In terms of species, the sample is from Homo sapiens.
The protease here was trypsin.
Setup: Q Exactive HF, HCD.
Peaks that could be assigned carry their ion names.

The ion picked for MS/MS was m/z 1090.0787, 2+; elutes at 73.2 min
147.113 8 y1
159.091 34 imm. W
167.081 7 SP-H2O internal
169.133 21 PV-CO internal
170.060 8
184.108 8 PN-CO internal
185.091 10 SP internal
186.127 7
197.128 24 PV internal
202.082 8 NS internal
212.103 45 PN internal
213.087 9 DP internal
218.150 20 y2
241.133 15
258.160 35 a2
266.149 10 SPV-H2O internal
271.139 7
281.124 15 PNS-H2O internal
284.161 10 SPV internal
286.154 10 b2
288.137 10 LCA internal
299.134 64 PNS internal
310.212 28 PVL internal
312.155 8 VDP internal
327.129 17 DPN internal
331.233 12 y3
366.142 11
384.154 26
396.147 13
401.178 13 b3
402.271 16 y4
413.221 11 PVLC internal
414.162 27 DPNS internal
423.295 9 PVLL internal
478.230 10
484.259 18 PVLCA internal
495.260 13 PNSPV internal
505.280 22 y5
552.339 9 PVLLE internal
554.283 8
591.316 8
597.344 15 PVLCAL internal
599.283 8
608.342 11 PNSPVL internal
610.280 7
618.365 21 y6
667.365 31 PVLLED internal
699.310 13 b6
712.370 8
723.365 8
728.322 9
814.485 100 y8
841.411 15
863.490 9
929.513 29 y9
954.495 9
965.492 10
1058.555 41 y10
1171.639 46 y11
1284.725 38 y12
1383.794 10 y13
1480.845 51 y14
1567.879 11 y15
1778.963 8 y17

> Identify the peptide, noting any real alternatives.
WVDPNSPVLLEDPVLCALAK 99%